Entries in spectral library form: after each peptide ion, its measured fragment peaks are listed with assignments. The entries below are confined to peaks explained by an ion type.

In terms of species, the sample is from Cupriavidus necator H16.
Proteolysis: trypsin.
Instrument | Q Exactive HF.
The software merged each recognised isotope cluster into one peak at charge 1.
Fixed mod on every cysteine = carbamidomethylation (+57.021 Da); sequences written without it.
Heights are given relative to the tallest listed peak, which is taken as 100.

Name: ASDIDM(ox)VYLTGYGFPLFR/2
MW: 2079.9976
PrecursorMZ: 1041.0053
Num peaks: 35
136.075 9 imm. Y
141.066 18 b2-H2O
159.077 9 b2
175.119 58 y1
201.124 19 int(DI-CO)
211.144 13 int(PL)
219.115 10 int(M(ox)V-CO)
229.117 13 int(DI)
247.111 13 int(M(ox)V)
256.094 42 b3-H2O
263.070 55 int(DM(ox))
274.103 63 b3
305.161 11 y2-NH3
322.188 14 y2
344.144 12 int(DID)
362.139 32 int(DM(ox)V)
376.153 16 int(IDM(ox))
410.176 11 int(M(ox)VY)
484.206 10 b5-H2O
491.178 9 int(DIDM(ox))
502.214 15 b5
515.298 24 y4-NH3
525.203 9 int(DM(ox)VY)
532.325 87 y4
585.248 11 b6-CH4SO
649.251 14 b6
679.391 10 y5
684.316 11 b7-CH4SO
736.414 39 y6
748.322 9 b7
899.479 20 y7
956.497 87 y8
1057.549 100 y9
1170.633 92 y10
1432.754 55 y12
Posterior probability: 99%

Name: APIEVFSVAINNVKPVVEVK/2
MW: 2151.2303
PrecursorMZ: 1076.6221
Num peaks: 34
120.081 16 imm. F
129.102 31 y1-H2O
130.087 19 y1-NH3
141.102 50 a2
147.113 31 y1
169.097 72 b2
183.149 52 int(PI-CO)
197.129 25 int(PV)
211.144 38 int(PI)
229.094 17 int(NN)
229.117 16 int(EV)
246.181 26 y2
264.171 16 b3-H2O
282.182 27 b3
296.197 13 int(PVV)
340.187 88 int(PIE)
357.214 21 y3-H2O
375.221 13 y3
383.230 15 a4
411.222 100 b4
425.240 34 int(PVVE)
482.297 24 a5
510.293 66 b5
586.320 12 int(PIEVF)
657.356 31 b6
670.418 93 y6
726.386 17 b7-H2O
744.394 14 b7
798.505 47 y7
825.436 15 b8-H2O
1125.661 38 y10
1309.775 68 y12
1495.878 62 y14
1642.926 26 y15
Posterior probability: 99%

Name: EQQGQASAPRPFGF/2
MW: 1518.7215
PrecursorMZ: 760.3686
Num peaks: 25
101.071 48 imm. Q
102.055 24 a1
120.081 20 imm. F
186.087 25 int(QG)
217.133 11 int(PF-CO)
240.098 100 b2-H2O
241.082 10 b2-NH3
245.129 9 int(PF)
254.161 9 int(PR)
257.125 17 int(QQ)
258.108 28 b2
314.146 23 int(QQG)
368.156 56 b3-H2O
386.169 8 b3
425.178 33 b4-H2O
442.204 13 int(QQGQ)
467.229 17 y4
553.234 7 b5-H2O
720.384 85 y6
791.422 41 y7
878.453 80 y8
949.491 85 y9
1077.555 10 y10
1134.567 68 y11
1262.623 33 y12
Posterior probability: 99%

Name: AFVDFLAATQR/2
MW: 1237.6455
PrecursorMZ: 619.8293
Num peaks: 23
101.071 5 imm. Q
120.081 100 imm. F
158.092 2 y1-NH3
175.119 13 y1
191.118 56 a2
215.103 5 int(VD)
219.113 37 b2
263.103 3 int(DF)
286.151 3 y2-NH3
303.178 3 y2
318.183 4 b3
362.170 7 int(FVD)
376.188 3 int(DFL)
387.198 3 y3-NH3
404.225 5 y3
433.208 5 b4
447.222 2 int(DFLA)
475.264 10 y4
546.302 25 y5
659.388 16 y6
806.452 16 y7
921.479 27 y8
1020.546 11 y9
Posterior probability: 99%